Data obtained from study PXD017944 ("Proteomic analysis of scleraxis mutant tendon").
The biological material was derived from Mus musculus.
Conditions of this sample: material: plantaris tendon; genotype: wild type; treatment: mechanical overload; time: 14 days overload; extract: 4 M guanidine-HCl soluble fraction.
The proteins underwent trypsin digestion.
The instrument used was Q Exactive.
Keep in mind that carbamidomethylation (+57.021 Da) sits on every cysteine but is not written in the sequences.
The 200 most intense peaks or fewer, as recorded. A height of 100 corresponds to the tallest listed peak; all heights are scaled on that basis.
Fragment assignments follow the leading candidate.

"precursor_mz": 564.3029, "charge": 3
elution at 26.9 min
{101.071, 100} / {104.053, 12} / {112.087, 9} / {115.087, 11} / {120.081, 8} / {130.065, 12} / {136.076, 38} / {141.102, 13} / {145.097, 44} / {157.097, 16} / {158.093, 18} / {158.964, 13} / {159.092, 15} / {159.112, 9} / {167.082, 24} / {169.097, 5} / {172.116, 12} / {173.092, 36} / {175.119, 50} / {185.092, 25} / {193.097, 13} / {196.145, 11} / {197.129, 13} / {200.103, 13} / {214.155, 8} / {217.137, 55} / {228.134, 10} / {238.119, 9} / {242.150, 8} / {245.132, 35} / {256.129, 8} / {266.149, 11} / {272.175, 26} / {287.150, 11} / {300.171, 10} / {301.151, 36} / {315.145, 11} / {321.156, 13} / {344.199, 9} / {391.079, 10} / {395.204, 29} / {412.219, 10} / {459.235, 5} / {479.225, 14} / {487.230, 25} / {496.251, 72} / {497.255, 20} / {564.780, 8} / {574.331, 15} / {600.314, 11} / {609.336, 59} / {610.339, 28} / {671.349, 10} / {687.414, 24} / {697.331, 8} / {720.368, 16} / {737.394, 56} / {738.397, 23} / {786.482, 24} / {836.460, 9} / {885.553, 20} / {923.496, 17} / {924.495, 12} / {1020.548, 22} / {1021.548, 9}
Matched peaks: imm. Q 101.071; imm. R-17 112.087; imm. Y 136.076; AP-28 internal 141.102; a2 145.097; PS-28 internal 157.097; y1-17 158.093; imm. W 159.092; PS-18 internal 167.082; AP internal 169.097; b2 173.092; y1 175.119; PS internal 185.092; AQ internal 200.103; QL-28 internal 214.155; VQ internal 228.134; APS-18 internal 238.119; QL internal 242.150; APS internal 256.129; WI-28 internal 272.175; QW-28 internal 287.150; WI internal 300.171; b3 301.151; QW internal 315.145; y2-17 321.156; y3 395.204; PSVQ internal 412.219; a4 459.235; y4-17 479.225; b4 487.230; y4 496.251; y4 M+1 497.255; b5 600.314; y5 609.336; y5 M+1 610.339; b6 671.349; y6-17 720.368; y6 737.394; y6 M+1 738.397; y7 836.460; y8 923.496; y8 M+1 924.495; y9 1020.548; y9 M+1 1021.548
Proposed peptides:
1. TAQWIAPSVQLTGYR (confident)
Modifications: none
Molecular formula: C77H119N21O22
Calculated monoisotopic mass: 1689.8839 Da
Matched intensity: 75%
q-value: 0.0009
Observed mass: 1689.887 Da
Cleavage: one end was not made by the enzyme
Order not shown by the fragments: T1-A2, G13-Y14